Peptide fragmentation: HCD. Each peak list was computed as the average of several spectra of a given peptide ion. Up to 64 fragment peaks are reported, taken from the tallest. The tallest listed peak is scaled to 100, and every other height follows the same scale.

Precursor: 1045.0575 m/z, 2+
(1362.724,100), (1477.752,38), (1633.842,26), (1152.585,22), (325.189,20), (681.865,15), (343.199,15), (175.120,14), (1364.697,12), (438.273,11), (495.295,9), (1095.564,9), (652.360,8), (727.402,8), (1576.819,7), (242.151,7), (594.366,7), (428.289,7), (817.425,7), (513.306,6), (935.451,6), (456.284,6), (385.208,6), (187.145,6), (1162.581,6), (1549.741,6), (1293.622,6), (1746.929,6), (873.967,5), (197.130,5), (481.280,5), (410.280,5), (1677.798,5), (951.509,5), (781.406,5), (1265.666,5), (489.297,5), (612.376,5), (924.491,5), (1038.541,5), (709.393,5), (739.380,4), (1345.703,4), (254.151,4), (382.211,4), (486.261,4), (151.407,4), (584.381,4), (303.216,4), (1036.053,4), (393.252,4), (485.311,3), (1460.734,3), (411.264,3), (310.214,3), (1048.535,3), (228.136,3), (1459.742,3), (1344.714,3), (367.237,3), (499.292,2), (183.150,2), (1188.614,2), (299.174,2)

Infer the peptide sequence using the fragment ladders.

The 2+ precursor at m/z 1045.0575 corresponds to a neutral mass of 2088.100 Da.

The y ions, taken from the C-terminus, build up from water plus a proton (19.018):
y1 175.120: +156.102 = R
y2 303.216: +128.096 = K
y3 489.297: +186.081 = W
y4 652.360: +163.063 = Y
y5 781.406: +129.046 = E
y7 951.509: +170.103 = a gap that could be A + V, or G + L/I
y8 1038.541: +87.032 = S
y9 1095.564: +57.023 = G
y10 1152.585: +57.021 = G
y11 1265.666: +113.081 = L/I
y12 1362.724: +97.058 = P
y13 1477.752: +115.028 = D
y14 1576.819: +99.067 = V
y15 1633.842: +57.023 = G
y16 1746.929: +113.087 = L/I
Whole peptide (MH+) minus the last y ion: 342.18 = a gap that could be R + W

b ions read from the N-terminal end; the starting point is a proton (1.007):
b? 242.151: +241.144 = a gap that could be L/I + Q
b? 343.199: +101.048 = T
b? 456.284: +113.085 = L/I
b? 513.306: +57.022 = G
b? 612.376: +99.070 = V
b? 727.402: +115.026 = D

Together the steps give [gap 241.144]TLGVDPLGGS[gap 170.103]EYWKR, with each open stretch written as its mass. Each L may be isoleucine.

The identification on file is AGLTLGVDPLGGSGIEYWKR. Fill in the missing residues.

The gap of 241.144 is AGL, calculated 241.143.
The gap of 170.103 is GI, calculated 170.106.
Total: 2088.100 Da calculated, 2088.100 Da from the precursor.

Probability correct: 99%
Assigned peaks: y1 175.120, internal-LGG 228.136, b3 242.151, y2 303.216, b4-H2O 325.189, b4 343.199, internal-LGVD 385.208, a5 428.289, b5-H2O 438.273, b5 456.284, a6 485.311, y3 489.297, b6-H2O 495.295, b6 513.306, a7 584.381, b7-H2O 594.366, b7 612.376, y4 652.360, y12^2 681.865, b8-H2O 709.393, b8 727.402, y13^2 739.380, y5 781.406, y15^2 817.425, y16^2 873.967, y17^2 924.491, y7 951.509, p-H2O^2 1036.053, y8 1038.541, y9 1095.564, y10 1152.585, y11 1265.666, y12-H2O 1344.714, y12-NH3 1345.703, y12 1362.724, y13-H2O 1459.742, y13-NH3 1460.734, y13 1477.752, y14 1576.819, y15 1633.842, y16 1746.929